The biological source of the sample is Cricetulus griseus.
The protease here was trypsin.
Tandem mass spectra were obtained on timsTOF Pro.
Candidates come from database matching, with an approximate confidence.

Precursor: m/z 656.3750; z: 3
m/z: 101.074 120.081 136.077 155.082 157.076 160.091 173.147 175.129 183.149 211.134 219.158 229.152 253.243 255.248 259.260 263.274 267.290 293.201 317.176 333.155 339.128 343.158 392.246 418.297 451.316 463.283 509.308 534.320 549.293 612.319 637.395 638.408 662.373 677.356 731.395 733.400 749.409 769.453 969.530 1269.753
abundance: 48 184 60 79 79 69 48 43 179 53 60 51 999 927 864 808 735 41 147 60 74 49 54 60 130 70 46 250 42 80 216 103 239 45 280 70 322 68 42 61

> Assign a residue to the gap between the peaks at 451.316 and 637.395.
The residue matching the gap of 186.079 is tryptophan (W), residue mass 186.079.

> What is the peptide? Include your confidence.
(tmtpro)-SAAQSPLEELWK(tmtpro) 0.99

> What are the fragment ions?
y1 451.316; y2 637.395; b1 392.246; b2 463.283; b3 534.320; b4 662.373; b5 749.409; b5-H2O 731.395

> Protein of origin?
Thymidylate kinase (Dtymk, A0A8C2QBX0), residues 201 to 212 (not unique: other genes encoding it, 1).

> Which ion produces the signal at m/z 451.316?
Assignment for m/z 451.316: y1, i.e. the last residue (K), charge 1+.

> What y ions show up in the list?
y1 and y2.

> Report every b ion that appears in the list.
b1, b2, b3, b4 and b5.